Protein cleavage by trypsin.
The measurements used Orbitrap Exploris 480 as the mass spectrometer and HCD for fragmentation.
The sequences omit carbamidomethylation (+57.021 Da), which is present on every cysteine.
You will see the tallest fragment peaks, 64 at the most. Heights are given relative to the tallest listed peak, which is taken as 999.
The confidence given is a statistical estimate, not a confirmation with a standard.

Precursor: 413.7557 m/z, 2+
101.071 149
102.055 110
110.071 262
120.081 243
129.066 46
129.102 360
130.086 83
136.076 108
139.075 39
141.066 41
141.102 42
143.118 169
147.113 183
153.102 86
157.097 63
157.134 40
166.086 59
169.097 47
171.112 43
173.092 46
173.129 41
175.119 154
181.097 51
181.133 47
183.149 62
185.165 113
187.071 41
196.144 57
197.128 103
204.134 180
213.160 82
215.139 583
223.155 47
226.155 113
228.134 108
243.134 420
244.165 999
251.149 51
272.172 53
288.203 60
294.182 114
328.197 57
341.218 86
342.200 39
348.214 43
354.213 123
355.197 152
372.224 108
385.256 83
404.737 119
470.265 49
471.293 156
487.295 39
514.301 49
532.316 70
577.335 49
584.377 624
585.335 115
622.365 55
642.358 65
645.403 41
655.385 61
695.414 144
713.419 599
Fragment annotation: y1 147.113, y2 244.165, y3 372.224, y4 471.293, y5 584.377, y6 713.419, b2 243.134, y1-H2O 129.102, y1-NH3 130.086, y2-H2O 226.155, y3-H2O 354.213, y3-NH3 355.197, y6-H2O 695.414, a2 215.139, internal-LV-CO 185.165, internal-LV 213.160, internal-VQ 228.134, internal-LVQ 341.218, internal-ELV 342.200, immonium Q 101.071, immonium E 102.055
Sequence: IELVQPK
ID confidence: 99%
Mass error: +1.0 ppm | Matched intensity: 62% | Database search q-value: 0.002 | Neutral mass: 825.497 Da | Residues the ladder does not order: none